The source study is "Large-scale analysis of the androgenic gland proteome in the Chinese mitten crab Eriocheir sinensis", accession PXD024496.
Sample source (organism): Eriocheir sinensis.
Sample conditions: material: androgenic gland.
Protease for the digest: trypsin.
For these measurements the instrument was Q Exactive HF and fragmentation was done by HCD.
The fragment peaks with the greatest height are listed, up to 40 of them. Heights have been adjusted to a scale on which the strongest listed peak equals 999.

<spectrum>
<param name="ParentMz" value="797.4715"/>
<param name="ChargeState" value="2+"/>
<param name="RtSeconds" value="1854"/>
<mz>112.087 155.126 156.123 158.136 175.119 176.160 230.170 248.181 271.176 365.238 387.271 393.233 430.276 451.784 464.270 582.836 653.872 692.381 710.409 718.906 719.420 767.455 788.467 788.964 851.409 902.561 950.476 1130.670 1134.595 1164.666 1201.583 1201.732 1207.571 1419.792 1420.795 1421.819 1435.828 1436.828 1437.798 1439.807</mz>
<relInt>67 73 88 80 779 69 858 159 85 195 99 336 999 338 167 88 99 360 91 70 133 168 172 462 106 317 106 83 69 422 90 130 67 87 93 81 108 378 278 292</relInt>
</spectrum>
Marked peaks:
175.12 → y1
430.28 → y4
902.56 → y6
451.78 → y6^2
1130.67 → y8
393.23 → b1
464.27 → b2
692.38 → b4
1164.67 → b6
582.84 → b6^2
653.87 → b8^2
710.41 → b9^2
271.18 → y2-NH3
365.24 → a1
788.47 → p-H2O^2
788.96 → p-NH3^2
112.09 → imm R-NH3
230.17 → intact tag
Candidate: (tmt)-YALDK(tmt)DAALR
How sure: confident, 98%
Close rivals: nothing close
Mods: a TMT 6/10/11-plex tag on the N-terminus and a TMT 6/10/11-plex tag on K5; Theoretical neutral mass: 1592.9292 Da; Precursor mass error: -0.5 ppm; Intensity explained: 68%; Bonds covered: 6 of 9; Protein: Voltage-dependent anion-selective channel (D9IG67); Residues: 224-233